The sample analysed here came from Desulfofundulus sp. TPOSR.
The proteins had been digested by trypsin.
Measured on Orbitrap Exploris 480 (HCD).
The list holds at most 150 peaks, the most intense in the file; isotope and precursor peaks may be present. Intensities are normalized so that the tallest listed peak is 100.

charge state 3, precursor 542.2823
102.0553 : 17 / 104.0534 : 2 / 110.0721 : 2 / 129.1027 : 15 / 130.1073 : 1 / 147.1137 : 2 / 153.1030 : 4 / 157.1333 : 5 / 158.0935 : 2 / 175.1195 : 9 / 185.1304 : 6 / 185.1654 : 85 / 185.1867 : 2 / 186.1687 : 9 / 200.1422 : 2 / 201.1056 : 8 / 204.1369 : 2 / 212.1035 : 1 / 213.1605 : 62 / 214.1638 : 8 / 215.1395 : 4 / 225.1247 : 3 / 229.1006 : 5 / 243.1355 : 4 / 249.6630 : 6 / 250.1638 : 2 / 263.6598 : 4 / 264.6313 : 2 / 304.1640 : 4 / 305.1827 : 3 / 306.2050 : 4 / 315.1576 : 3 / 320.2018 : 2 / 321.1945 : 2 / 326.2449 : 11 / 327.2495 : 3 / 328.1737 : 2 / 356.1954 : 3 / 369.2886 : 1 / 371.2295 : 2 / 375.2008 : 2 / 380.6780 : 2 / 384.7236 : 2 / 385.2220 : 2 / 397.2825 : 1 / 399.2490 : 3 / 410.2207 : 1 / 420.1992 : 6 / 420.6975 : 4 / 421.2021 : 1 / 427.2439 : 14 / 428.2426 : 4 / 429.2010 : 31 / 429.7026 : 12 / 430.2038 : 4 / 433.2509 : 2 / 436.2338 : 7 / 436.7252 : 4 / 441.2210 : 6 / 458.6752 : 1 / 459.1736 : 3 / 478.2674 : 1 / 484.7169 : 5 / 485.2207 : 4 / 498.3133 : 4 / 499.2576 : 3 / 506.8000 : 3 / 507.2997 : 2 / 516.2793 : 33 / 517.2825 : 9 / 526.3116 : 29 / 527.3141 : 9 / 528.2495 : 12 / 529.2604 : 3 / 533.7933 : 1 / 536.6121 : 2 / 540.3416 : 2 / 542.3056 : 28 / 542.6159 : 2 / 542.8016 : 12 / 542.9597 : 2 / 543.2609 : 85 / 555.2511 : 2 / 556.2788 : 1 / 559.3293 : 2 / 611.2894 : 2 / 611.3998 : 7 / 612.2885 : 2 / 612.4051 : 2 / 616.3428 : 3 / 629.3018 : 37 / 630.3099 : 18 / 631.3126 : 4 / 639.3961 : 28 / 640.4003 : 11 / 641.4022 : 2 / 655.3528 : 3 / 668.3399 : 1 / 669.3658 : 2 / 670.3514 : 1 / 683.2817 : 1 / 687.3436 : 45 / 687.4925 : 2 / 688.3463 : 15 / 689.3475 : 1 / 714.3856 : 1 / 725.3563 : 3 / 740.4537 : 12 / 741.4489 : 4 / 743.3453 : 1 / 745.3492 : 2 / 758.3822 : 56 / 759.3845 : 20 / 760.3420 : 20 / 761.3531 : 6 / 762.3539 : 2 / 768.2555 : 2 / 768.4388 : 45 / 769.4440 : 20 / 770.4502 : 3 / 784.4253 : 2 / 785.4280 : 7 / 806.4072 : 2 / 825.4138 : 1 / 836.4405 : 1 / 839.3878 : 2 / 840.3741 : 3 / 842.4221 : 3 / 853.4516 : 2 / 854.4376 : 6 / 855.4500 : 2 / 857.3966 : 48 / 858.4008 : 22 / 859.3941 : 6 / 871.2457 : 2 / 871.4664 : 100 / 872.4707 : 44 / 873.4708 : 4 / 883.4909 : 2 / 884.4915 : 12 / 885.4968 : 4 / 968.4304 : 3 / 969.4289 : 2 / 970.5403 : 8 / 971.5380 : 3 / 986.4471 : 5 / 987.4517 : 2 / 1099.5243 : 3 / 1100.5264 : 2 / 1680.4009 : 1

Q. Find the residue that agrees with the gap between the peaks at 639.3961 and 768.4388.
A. Gap 129.0427: glutamate (E), residue mass 129.0426.

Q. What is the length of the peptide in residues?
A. 14 residues.

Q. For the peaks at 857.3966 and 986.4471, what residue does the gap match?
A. Delta = 129.0505; match: glutamate (E) (residue mass 129.0426).

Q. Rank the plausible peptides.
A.
  GRNVVLEPMTSHER - 99%

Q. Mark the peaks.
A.
102.0553 → immonium E
104.0534 → immonium M
110.0721 → immonium H
158.0935 → y1-NH3
175.1195 → y1
263.6598 → b5²⁺
264.6313 → y4²⁺
304.1640 → y2
315.1576 → y5²⁺
320.2018 → b6²⁺
328.1737 → b3
380.6780 → y6²⁺
384.7236 → b7²⁺
385.2220 → b7²⁺ iso1
399.2490 → a4
410.2207 → b4-NH3
420.1992 → y7-H2O²⁺
420.6975 → y7-H2O²⁺ iso1
421.2021 → y7-H2O²⁺ iso2
427.2439 → b4
429.2010 → y7²⁺
429.7026 → y7²⁺ iso1
430.2038 → y7²⁺ iso2
433.2509 → b8²⁺
441.2210 → y3
484.7169 → y8-H2O²⁺
485.2207 → y8-H2O²⁺ iso1
498.3133 → a5
526.3116 → b5
527.3141 → b5 iso1
528.2495 → y4
611.2894 → y5-H2O
611.3998 → a6
612.4051 → a6 iso1
629.3018 → y5
630.3099 → y5 iso1
631.3126 → y5 iso2
639.3961 → b6
640.4003 → b6 iso1
641.4022 → b6 iso2
683.2817 → int PMTSHE
760.3420 → y6
768.4388 → b7
769.4440 → b7 iso1
770.4502 → b7 iso2
839.3878 → y7-H2O
840.3741 → y7-NH3
857.3966 → y7
858.4008 → y7 iso1
968.4304 → y8-H2O
969.4289 → y8-H2O iso1
986.4471 → y8
987.4517 → y8 iso1
1099.5243 → y9
1100.5264 → y9 iso1
Apparently also in the isolation window: IVLAGNPNTGK (2+), giving y1 147.1137, y2 204.1369, b2 213.1605, y3 305.1827, b3 326.2449, b4 397.2825, y5 516.2793, y7 687.3436, y8 758.3822, y9 871.4664, y10 970.5403